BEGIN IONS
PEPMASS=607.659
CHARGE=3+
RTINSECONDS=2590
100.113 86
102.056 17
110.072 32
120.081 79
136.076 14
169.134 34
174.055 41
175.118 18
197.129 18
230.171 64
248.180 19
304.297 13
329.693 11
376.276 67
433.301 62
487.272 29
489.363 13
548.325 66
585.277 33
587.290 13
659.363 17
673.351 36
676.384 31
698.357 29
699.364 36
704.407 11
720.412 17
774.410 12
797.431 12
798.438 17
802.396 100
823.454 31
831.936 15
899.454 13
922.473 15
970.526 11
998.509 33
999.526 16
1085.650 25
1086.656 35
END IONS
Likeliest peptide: [+229.1629]-EQWEPVFQDGK[+229.1629]
Probability correct: 99%
Lower-ranked matches: none found
PTMs: a TMT 6/10/11-plex tag on the N-terminus and a TMT 6/10/11-plex tag on K11; Intensity explained: 58%; Cleavages seen: 9 of 10
Labelled peaks: 102.056 (imm(E)), 120.081 (imm(F)), 169.134 (int. PV-CO), 197.129 (int. PV), 230.171 (intact tag), 329.693 (y4-H2O^2), 376.276 (y1), 433.301 (y2), 487.272 (b2), 548.325 (y3), 659.363 (y4-NH3), 673.351 (b3), 676.384 (y4), 802.396 (b4), 823.454 (y5), 899.454 (b5), 970.526 (a6), 998.509 (b6)

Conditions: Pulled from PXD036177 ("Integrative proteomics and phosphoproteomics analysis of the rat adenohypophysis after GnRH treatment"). This one is from Rattus norvegicus. Sample details: material: adenohypophysis; multiplexed conditions: negative control and GnRH (gonadorelin) treated. Protease for the digest: trypsin. MS2 spectra: HCD, acquired on Q Exactive HF.